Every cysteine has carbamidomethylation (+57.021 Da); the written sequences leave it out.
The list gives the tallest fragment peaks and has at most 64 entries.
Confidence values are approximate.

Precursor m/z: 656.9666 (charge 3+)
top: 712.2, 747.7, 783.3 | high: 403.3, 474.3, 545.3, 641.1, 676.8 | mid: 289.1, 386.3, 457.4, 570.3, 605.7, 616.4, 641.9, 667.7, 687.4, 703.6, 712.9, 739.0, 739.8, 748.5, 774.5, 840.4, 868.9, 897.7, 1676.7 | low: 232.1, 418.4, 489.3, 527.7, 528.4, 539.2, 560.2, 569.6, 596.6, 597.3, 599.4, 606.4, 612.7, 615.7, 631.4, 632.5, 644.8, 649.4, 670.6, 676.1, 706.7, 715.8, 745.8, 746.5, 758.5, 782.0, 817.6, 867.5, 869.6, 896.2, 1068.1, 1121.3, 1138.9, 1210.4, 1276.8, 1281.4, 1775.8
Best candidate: unidentified

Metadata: Origin (species): Trichonephila clavipes. Sample details: material: dragline silk. The digest was prepared with trypsin. Instrument = LTQ Orbitrap. Fragment tolerance: 0.5 m/z.